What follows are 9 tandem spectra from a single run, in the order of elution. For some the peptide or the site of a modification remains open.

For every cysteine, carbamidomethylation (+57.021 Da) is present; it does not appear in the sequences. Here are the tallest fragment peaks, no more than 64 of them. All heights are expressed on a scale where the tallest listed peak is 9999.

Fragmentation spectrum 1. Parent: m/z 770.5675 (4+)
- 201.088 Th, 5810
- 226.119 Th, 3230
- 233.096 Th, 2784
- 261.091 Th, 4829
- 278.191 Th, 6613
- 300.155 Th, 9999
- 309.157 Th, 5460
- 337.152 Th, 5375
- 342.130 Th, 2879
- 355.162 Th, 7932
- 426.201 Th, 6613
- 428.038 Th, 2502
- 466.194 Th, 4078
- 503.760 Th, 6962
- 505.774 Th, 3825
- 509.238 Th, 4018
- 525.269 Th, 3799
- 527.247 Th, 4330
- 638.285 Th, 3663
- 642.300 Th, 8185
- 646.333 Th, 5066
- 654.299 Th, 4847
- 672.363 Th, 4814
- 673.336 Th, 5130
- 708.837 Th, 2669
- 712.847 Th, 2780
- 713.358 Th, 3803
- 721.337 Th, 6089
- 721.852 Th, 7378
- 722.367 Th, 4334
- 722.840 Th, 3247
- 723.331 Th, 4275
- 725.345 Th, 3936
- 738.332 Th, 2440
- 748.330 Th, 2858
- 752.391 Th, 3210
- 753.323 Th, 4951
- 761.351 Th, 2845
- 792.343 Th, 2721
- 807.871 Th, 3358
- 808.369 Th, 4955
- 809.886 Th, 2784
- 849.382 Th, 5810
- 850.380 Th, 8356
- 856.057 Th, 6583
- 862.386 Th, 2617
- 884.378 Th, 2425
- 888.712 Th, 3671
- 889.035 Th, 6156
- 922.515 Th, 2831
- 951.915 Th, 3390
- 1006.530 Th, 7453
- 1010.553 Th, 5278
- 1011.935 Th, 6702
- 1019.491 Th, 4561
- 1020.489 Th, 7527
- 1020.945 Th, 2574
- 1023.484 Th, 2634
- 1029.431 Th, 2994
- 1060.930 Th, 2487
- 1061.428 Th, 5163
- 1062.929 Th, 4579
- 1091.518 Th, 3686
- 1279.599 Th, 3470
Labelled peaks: y5 at 642.300, y9 at 1006.530, y9++ at 503.760, y13++ at 708.837, y14++ at 792.343, b3 at 300.155, b6 at 525.269, b7 at 654.299, b8 at 725.345, y15-H3PO4++ at 807.871, b9-H2O at 808.369, int. PGA at 226.119, int. AEPG at 355.162, int. PGAEA at 426.201, int. PGAEAT at 527.247
Best hit: VAEPGAEATSS[+79.9663]TGEES[+79.9663]GSEHPPAVPM[+15.9949]HNK
Assignment confidence: 0.35
Alternative assignments: VAEPGAEATS[+79.9663]STGEES[+79.9663]GSEHPPAVPM[+15.9949]HNK (0.25); VAEPGAEATSST[+79.9663]GEES[+79.9663]GSEHPPAVPM[+15.9949]HNK (0.15); VAEPGAEAT[+79.9663]SSTGEES[+79.9663]GSEHPPAVPM[+15.9949]HNK (0.05)
The peaks do not settle the modification site.

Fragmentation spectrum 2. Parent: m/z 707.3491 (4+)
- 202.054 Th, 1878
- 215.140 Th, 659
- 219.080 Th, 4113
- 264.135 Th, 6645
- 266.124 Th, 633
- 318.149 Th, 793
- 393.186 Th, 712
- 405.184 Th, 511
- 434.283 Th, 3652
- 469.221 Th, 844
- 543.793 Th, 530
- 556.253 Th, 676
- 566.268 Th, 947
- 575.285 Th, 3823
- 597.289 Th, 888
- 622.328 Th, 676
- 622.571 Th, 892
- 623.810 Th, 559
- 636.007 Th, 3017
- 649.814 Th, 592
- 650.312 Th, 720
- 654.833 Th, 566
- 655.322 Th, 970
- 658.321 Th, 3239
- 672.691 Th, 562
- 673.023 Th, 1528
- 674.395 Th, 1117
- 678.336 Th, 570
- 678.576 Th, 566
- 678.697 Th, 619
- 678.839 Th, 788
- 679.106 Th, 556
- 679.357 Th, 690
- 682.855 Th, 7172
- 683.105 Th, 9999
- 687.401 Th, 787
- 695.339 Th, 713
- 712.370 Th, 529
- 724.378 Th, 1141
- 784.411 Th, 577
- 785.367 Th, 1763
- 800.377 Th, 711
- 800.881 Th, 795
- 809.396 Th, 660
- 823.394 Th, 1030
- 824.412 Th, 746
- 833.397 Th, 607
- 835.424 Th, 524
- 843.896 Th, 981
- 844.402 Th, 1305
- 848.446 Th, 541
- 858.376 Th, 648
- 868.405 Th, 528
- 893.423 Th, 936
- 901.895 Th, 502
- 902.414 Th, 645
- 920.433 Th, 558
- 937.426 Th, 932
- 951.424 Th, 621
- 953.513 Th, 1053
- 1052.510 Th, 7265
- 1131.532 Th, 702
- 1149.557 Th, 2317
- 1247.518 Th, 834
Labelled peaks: y11++ at 622.328, y15++ at 833.397, b6 at 695.339, b7 at 823.394, b8 at 920.433, y13-H2O++ at 712.370, y15-H3PO4++ at 784.411, y16-H3PO4++ at 848.446, y18-H3PO4++ at 953.513, a2 at 215.140, parent-H3PO4++++ at 682.855, parent-H3PO4++++ isotope at 683.105
Best hit: LEDSLHQPLQGS[+79.9663]PTRPASAFDRPAR
Assignment confidence: 0.60
Alternative assignments: LEDSLHQPLQGSPT[+79.9663]RPASAFDRPAR (0.15); LEDSLHQPLQGSPTRPAS[+79.9663]AFDRPAR (0.15)
The peaks do not settle the modification site.

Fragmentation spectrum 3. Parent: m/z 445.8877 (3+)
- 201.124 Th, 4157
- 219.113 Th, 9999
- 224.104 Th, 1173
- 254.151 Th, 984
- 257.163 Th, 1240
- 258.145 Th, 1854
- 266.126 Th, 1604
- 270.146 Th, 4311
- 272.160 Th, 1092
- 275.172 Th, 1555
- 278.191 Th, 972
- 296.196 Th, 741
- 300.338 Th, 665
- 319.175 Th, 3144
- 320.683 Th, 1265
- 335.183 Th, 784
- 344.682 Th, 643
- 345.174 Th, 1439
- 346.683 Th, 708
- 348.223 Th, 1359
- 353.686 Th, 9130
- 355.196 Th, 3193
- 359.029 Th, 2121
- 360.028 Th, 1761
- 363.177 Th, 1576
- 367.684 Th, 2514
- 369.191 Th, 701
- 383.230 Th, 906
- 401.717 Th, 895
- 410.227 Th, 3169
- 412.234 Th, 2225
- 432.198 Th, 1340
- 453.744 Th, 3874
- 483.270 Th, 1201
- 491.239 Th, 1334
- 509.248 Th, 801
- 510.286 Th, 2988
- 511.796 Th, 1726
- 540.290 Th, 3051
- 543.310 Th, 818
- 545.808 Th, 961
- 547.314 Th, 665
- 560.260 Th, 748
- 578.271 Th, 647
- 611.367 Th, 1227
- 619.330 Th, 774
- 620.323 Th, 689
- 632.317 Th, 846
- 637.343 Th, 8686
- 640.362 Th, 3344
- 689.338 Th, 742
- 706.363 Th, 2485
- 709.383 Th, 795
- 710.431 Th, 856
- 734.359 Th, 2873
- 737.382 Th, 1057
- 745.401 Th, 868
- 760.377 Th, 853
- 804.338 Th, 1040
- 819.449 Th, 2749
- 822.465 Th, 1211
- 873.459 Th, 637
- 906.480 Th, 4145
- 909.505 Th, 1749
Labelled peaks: y2 at 275.172, y3 at 412.234, y4 at 483.270, y5 at 540.290, y6 at 637.343, y6++ at 319.175, y7 at 804.338, b2 at 219.113, y2-H2O at 257.163, y2-NH3 at 258.145, y6-NH3 at 620.323, y7-H3PO4 at 706.363, y7-H3PO4++ at 353.686, y8-H3PO4 at 819.449, y8-H3PO4++ at 410.227, y9-H3PO4 at 906.480, y9-H3PO4++ at 453.744, y10-H3PO4++ at 510.286, y11-H3PO4++ at 545.808, int. LS at 201.124, int. ALS-H2O at 254.151, int. HQ at 266.126, int. ALS at 272.160, int. PGAH at 363.177, int. PGAHQ at 491.239
Best hit: FALSLS[+79.9663]PGAHQK
Assignment confidence: 0.99
Residues the ladder does not order: F1-A2, L3-L5, Q11-K12

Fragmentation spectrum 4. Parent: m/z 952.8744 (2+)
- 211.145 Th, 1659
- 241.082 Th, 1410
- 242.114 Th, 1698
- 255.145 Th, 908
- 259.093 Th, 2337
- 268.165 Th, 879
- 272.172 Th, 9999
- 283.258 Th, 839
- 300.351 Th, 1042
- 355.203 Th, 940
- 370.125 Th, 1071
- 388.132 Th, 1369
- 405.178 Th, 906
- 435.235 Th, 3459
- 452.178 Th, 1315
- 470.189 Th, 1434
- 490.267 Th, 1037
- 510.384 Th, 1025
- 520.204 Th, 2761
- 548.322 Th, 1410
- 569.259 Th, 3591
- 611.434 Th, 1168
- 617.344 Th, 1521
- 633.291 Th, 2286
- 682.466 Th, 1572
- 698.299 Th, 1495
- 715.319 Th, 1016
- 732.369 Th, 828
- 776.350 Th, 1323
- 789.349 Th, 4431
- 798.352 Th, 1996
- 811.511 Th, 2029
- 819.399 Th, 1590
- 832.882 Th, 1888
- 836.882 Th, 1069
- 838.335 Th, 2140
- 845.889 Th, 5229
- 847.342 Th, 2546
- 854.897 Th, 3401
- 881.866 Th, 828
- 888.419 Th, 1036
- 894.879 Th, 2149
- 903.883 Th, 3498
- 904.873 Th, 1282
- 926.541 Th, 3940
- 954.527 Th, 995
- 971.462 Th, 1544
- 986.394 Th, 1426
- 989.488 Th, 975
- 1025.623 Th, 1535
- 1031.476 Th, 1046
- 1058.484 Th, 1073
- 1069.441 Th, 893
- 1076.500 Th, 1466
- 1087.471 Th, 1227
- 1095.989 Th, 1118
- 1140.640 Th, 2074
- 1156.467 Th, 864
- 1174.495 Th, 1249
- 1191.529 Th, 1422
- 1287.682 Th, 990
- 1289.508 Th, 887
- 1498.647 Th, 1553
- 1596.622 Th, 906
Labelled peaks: y2 at 272.172, y3 at 435.235, y4 at 548.322, y5 at 715.319, b2 at 211.145, b3 at 268.165, b4 at 355.203, b6 at 633.291, y2-NH3 at 255.145, y5-H3PO4 at 617.344, y5-NH3 at 698.299, y6-H3PO4 at 732.369, y7-H3PO4 at 819.399, y8-H3PO4 at 986.394, y10-H3PO4 at 1174.495, y11-H3PO4 at 1289.508, y14-H3PO4 at 1596.622, y15-H3PO4++ at 847.342, parent-H3PO4++ at 903.883, int. PGS at 242.114, int. PGSY at 405.178, int. PGSYD at 520.204
Best hit: LPGSYDSTS[+79.9663]SDS[+79.9663]LYPR
Assignment confidence: 0.80
Alternative assignments: LPGSYDS[+79.9663]TSSDS[+79.9663]LYPR (0.10)
The peaks do not settle the modification site.

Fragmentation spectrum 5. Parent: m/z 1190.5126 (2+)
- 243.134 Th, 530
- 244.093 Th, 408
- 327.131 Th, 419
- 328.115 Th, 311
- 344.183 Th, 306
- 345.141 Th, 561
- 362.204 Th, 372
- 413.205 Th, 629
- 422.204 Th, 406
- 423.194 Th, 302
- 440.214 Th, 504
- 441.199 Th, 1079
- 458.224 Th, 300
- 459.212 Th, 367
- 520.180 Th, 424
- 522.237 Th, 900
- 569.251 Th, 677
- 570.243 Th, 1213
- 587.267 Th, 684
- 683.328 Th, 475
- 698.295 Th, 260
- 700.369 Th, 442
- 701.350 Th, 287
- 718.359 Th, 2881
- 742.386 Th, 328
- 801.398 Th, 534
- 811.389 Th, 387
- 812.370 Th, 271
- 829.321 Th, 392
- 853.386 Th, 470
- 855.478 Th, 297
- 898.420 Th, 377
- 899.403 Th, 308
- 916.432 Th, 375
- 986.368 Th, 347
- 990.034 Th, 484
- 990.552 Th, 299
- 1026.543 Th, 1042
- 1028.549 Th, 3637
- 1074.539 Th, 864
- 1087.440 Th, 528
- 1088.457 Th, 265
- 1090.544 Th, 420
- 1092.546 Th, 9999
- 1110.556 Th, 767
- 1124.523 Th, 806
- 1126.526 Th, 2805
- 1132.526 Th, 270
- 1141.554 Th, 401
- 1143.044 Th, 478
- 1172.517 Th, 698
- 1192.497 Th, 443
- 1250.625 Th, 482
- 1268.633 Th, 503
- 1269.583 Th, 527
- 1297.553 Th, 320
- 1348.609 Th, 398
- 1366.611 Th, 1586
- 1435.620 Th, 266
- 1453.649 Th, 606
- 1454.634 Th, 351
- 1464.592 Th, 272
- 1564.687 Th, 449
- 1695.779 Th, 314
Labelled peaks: y3 at 362.204, y4 at 522.237, y6 at 718.359, y9 at 1087.440, y12 at 1464.592, b2 at 244.093, b3 at 345.141, b4 at 458.224, b5 at 587.267, b8 at 916.432, y7-H3PO4 at 801.398, y12-H3PO4 at 1366.611, y13-H3PO4 at 1453.649, y15-H3PO4 at 1695.779, b3-H2O at 327.131, b3-NH3 at 328.115, b4-H2O at 440.214, b4-NH3 at 441.199, b5-H2O at 569.251, b5-NH3 at 570.243, b6-NH3 at 683.328, b7-H2O at 811.389, b7-NH3 at 812.370, b8-H2O at 898.420, b8-NH3 at 899.403, b14-H3PO4 at 1564.687, int. TLE at 344.183, int. DTLE at 459.212
Best hit: QDTLELESPS[+79.9663]LTST[+79.9663]PVCSQK
Assignment confidence: 0.70
Alternative assignments: QDTLELESPSLTS[+79.9663]T[+79.9663]PVCSQK (0.10); QDTLELESPS[+79.9663]LTS[+79.9663]TPVCSQK (0.10); QDTLELESPSLT[+79.9663]ST[+79.9663]PVCSQK (0.05)
The peaks do not settle the modification site.

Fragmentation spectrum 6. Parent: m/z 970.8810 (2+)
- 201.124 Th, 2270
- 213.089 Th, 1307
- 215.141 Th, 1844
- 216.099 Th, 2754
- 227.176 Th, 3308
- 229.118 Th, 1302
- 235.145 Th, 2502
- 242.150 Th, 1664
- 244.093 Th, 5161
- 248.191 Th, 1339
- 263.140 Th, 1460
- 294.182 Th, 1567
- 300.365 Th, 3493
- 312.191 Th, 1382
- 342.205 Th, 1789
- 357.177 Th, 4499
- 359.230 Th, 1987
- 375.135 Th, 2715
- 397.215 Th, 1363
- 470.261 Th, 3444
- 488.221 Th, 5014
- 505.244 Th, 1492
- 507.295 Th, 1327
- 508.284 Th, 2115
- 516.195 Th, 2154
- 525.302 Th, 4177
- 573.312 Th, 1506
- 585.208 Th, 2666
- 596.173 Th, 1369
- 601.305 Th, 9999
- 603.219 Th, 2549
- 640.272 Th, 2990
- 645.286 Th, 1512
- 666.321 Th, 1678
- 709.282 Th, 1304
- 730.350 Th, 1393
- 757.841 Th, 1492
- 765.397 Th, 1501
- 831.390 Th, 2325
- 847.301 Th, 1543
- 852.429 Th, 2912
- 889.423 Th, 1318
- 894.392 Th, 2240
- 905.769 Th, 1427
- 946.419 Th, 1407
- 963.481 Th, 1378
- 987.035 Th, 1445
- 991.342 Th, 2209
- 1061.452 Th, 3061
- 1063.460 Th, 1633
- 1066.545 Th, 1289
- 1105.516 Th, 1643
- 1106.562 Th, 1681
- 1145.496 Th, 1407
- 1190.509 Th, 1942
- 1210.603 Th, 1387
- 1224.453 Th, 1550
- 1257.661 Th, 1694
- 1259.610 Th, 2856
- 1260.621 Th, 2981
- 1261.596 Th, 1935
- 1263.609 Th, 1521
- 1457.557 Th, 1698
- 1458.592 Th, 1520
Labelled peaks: y5 at 640.272, y8 at 991.342, b2 at 227.176, b3 at 342.205, b4 at 470.261, b5 at 601.305, y6-H3PO4 at 709.282, b8-H3PO4 at 852.429, a5 at 573.312
Best hit: ILDQMPAT[+79.9663]PSS[+79.9663]PM[+15.9949]YVD
Assignment confidence: 0.80
Alternative assignments: ILDQMPAT[+79.9663]PS[+79.9663]SPM[+15.9949]YVD (0.05)
The peaks do not settle the modification site.

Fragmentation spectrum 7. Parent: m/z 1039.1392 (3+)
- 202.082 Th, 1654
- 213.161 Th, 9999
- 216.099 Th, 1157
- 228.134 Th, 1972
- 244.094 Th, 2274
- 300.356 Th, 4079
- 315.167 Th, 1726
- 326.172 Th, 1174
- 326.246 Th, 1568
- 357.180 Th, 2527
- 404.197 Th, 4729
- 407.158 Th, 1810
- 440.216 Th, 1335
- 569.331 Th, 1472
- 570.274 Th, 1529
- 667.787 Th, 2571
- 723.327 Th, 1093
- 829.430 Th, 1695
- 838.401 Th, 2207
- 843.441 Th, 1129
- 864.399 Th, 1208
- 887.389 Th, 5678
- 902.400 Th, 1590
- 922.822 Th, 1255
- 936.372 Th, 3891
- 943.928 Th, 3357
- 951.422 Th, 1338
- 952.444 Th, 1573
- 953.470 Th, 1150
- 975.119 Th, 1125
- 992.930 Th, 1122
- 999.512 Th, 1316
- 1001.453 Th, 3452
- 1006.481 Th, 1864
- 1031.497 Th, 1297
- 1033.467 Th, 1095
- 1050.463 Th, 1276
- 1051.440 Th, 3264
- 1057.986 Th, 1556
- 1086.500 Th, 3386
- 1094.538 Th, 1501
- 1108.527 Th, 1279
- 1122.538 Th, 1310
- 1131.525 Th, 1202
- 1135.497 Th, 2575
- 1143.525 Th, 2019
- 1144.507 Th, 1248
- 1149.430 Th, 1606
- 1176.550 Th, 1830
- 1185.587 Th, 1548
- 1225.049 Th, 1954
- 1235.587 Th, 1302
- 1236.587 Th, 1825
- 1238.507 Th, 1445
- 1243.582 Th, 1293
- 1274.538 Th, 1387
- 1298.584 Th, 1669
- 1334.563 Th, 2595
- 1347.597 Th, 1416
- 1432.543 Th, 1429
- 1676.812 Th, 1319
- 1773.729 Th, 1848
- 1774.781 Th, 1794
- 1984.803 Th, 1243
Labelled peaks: y3 at 404.197, y9 at 1149.430, y12 at 1432.543, y16++ at 936.372, y17 at 1984.803, y17++ at 992.930, y20++ at 1135.497, b2 at 213.161, b3 at 326.246, b5 at 569.331, y5-H3PO4 at 570.274, y9-H3PO4 at 1051.440, y12-H3PO4 at 1334.563, y12-H3PO4++ at 667.787, y16-H3PO4 at 1773.729, y16-H3PO4++ at 887.389, y17-H3PO4++ at 943.928, y18-H3PO4++ at 1001.453, y19-H3PO4++ at 1057.986, y20-H3PO4++ at 1086.500, y21-H3PO4++ at 1143.525, y22-H3PO4++ at 1225.049, b9-NH3 at 999.512, b24-H2O++ at 1347.597, parent-H3PO4+++ at 1006.481, parent-NH3+++ at 1033.467, int. NE-CO at 216.099, int. LN at 228.134, int. NE at 244.094, int. DLP at 326.172, int. LNE at 357.180, int. NEY at 407.158, int. PVEN at 440.216
Best hit: VLLNEYNGIDLPVENPADGTRS[+79.9663]PS[+79.9663]PCK
Assignment confidence: 0.90
Alternative assignments: VLLNEYNGIDLPVENPADGT[+79.9663]RSPS[+79.9663]PCK (0.05)
The peaks do not settle the modification site.
Residues the ladder does not order: V1-L2, N4-E5, Y6-N7, G8-D10, P12-N15, P16-D18, G19-S24, P25-K27

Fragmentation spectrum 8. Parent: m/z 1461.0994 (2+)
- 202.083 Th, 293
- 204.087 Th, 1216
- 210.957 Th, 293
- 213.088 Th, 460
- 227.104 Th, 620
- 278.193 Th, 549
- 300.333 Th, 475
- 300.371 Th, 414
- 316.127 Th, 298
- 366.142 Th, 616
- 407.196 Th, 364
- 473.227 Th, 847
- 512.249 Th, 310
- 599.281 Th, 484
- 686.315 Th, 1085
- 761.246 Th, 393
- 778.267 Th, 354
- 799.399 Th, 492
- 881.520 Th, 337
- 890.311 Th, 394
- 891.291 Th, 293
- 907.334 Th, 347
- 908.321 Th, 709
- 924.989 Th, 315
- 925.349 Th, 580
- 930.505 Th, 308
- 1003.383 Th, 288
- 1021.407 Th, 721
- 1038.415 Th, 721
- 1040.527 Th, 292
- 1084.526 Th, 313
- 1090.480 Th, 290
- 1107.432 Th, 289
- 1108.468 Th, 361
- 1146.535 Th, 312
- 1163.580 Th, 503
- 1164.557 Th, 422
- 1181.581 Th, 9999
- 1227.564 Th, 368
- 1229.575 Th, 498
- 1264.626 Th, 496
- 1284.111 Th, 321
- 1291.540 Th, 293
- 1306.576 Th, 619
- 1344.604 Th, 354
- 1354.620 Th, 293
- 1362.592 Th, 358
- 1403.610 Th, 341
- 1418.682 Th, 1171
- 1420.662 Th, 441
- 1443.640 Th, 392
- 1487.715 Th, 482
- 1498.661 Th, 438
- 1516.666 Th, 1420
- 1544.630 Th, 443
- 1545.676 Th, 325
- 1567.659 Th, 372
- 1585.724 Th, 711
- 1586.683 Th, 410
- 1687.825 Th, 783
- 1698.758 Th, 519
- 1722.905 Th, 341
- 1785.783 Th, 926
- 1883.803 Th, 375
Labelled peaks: y4 at 512.249, y5 at 599.281, y6 at 686.315, y7 at 799.399, y10 at 1084.526, y11 at 1181.581, y12 at 1362.592, y14 at 1516.666, y17 at 1883.803, b2 at 202.083, b3 at 316.127, b7 at 778.267, b8 at 925.349, b9 at 1038.415, y3-H2O at 407.196, y11-H2O at 1163.580, y11-NH3 at 1164.557, y12-H3PO4 at 1264.626, y12-H2O at 1344.604, y14-H3PO4 at 1418.682, y14-H2O at 1498.661, y16-H3PO4 at 1698.758, y17-H3PO4 at 1785.783, b7-NH3 at 761.246, b8-H2O at 907.334, b8-NH3 at 908.321, b9-NH3 at 1021.407, b10-H2O at 1107.432
Best hit: NSNMSDEFISLS[+79.9663]PGT[+79.9663]PPSTLSSSSYR
Assignment confidence: 0.95
Alternative assignments: NSNMSDEFIS[+79.9663]LSPGT[+79.9663]PPSTLSSSSYR (0.05)
The peaks do not settle the modification site.
Residues the ladder does not order: N1-S2, M4-E7, S10-S12, P13-G14, P17-T19, S23-R26

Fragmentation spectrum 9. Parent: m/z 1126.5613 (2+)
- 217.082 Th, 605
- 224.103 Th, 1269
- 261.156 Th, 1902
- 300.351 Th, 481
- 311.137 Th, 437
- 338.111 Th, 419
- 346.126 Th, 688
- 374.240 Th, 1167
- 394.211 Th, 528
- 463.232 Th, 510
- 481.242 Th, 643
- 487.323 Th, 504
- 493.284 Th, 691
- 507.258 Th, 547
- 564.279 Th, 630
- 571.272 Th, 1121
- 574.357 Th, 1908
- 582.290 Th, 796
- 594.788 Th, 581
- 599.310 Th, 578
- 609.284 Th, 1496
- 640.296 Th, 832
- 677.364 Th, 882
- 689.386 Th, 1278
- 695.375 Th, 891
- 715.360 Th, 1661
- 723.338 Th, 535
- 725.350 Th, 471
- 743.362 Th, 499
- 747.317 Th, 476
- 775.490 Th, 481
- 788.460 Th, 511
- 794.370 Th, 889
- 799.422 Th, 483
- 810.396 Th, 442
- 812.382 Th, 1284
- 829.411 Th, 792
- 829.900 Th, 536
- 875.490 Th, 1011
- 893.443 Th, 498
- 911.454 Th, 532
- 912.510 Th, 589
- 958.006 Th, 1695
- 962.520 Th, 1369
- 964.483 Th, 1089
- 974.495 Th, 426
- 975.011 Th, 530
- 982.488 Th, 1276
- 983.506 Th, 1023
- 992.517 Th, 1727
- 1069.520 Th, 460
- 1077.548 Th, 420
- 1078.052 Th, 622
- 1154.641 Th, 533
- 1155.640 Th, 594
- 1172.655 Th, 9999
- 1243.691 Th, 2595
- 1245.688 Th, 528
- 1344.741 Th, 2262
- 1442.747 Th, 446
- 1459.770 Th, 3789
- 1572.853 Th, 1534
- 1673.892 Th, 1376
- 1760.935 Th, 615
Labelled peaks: y2 at 261.156, y3 at 374.240, y4 at 487.323, y5 at 574.357, y6 at 689.386, y7 at 788.460, y8 at 875.490, y9 at 962.520, y11 at 1172.655, y12 at 1243.691, y13 at 1344.741, y14 at 1459.770, y15 at 1572.853, y16 at 1673.892, y17 at 1760.935, y19++ at 958.006, b3 at 338.111, y11-H2O at 1154.641, y11-NH3 at 1155.640, y14-NH3 at 1442.747, y20-H3PO4++ at 992.517, b5-H3PO4 at 394.211, b6-H3PO4 at 481.242, b7-H3PO4 at 582.290, b8-H3PO4 at 695.375, b9-H3PO4 at 810.396, b10-H3PO4 at 911.454, b11-H3PO4 at 982.488, int. DT at 217.082, int. PGSTID at 571.272
Best hit: VAS[+79.9663]PGSTIDTAPLSSVDSLINK
Assignment confidence: 0.99
Residues the ladder does not order: V1-S3, P4-G5, P12-L13, N21-K22

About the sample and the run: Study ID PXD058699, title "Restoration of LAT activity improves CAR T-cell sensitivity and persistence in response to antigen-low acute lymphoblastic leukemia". The sample is from Homo sapiens. Sample conditions: strain: Jurkat (CD22BBz CAR clone) co-incubated with NALM6; material: cells; time: 15 min co-incubation; extract: phosphopeptides (TiO2 and Fe-NTA enrichment); fraction: high pH fraction 11. The enzyme used for digestion was trypsin. Spectra were recorded on Q Exactive HF-X using HCD fragmentation.